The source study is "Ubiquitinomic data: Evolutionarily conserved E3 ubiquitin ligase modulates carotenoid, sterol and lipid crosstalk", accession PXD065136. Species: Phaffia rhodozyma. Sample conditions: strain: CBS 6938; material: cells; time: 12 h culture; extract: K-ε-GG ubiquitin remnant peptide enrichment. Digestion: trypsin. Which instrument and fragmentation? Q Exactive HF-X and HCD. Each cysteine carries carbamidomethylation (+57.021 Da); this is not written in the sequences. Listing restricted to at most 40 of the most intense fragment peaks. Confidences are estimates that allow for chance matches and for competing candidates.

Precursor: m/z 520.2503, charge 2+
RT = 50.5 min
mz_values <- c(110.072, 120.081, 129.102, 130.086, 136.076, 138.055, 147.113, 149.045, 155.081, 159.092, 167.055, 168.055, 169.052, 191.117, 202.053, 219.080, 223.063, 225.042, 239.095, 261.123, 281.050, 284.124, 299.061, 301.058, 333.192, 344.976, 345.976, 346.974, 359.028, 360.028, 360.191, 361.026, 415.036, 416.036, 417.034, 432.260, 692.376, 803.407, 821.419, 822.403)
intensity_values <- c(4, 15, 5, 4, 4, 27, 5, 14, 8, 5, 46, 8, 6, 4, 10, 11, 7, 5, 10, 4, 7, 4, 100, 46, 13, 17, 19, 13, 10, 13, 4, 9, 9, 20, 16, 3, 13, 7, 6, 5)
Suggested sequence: AM[+15.9949]EPYVWK
Reliability: 0.90
Runners-up: none
Modifications: oxidation on M2; Elemental formula: C49H70N10O13S; Error: +1.5 ppm; Share of listed intensity explained: 16%; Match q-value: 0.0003; Protein match: Small ribosomal subunit protein uS2 (RPS0, A0A0F7SN32); Location: 35-42; Precursor neutral mass: 1038.486 Da; Order not fixed by the main ion series: A1-M2, P4-Y5
Identified fragments:
333.19	y2
692.38	y5
219.08	b2
155.08	b2-64
803.41	y6-18
821.42	y6
147.11	y1
159.09	immonium W
129.10	y1-18
136.08	immonium Y
284.12	b3-64
130.09	y1-17
432.26	y3